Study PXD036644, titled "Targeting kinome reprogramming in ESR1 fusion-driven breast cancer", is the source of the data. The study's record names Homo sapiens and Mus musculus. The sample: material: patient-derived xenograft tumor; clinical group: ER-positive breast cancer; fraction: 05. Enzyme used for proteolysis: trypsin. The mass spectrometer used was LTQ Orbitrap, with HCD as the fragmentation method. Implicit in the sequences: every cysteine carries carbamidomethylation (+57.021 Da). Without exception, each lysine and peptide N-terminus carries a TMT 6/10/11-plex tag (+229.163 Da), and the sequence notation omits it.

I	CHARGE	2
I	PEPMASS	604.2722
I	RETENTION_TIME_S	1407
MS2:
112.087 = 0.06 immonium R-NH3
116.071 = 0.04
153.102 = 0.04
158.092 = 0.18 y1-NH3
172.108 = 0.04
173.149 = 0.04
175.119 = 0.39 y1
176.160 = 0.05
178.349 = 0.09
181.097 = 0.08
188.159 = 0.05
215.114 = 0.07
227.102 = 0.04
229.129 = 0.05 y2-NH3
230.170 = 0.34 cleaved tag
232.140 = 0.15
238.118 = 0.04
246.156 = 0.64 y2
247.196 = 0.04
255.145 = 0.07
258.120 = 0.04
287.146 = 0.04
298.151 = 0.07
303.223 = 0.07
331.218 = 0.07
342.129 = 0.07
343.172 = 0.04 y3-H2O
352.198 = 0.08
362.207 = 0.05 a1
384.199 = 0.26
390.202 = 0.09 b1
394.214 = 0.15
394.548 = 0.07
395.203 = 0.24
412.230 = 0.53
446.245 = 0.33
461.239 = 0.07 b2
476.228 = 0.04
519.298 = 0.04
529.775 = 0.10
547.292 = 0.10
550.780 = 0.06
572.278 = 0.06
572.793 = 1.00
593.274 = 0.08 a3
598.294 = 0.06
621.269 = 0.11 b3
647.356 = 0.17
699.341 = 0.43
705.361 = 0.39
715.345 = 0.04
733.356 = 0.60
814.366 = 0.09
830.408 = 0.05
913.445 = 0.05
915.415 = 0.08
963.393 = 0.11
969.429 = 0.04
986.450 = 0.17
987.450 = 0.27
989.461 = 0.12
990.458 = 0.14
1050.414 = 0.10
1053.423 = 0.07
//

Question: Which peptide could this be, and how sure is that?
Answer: CACPEDAR, fairly confident, 95%